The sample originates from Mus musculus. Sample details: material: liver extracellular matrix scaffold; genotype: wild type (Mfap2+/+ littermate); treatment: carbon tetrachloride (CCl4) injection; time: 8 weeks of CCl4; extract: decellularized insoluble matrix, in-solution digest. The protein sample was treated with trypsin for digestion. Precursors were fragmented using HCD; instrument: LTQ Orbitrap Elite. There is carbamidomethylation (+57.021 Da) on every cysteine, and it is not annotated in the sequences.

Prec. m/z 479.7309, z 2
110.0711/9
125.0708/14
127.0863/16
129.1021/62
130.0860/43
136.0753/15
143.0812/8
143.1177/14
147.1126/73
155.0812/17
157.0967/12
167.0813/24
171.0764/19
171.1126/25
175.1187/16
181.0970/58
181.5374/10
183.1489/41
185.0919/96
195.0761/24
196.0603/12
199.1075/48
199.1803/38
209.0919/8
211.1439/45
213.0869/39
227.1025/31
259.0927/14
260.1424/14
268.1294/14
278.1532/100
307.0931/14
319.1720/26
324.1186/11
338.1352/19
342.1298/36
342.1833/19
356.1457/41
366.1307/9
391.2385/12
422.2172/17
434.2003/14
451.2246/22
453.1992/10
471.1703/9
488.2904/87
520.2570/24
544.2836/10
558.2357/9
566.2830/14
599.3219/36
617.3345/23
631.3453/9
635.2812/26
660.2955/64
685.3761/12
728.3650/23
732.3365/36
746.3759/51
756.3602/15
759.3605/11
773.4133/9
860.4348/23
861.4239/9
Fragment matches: y1 = 147.1126, y2 = 278.1532, y3 = 391.2385, y4 = 488.2904, y5 = 617.3345, y6 = 746.3759, y7^2 = 422.2172, b2 = 213.0869, b3 = 342.1298, b4 = 471.1703, y1-H2O = 129.1021, y1-NH3 = 130.0860, y2-H2O = 260.1424, y5-H2O = 599.3219, y6-H2O = 728.3650, b2-H2O = 195.0761, b3-H2O = 324.1186, a2 = 185.0919, internal PQ[Deamidated]E-H2O = 338.1352, internal PIM = 342.1833, internal PQ[Deamidated]E = 356.1457, internal PQ[Deamidated]EP = 453.1992, internal PQ[Deamidated]EPI = 566.2830
Candidate: DPQ[Deamidated]EPIMK 99%
Precursor error: -0.5 ppm
Share of listed intensity explained: 50%
Bond coverage: 7 of 7
Residues the ladder does not order: none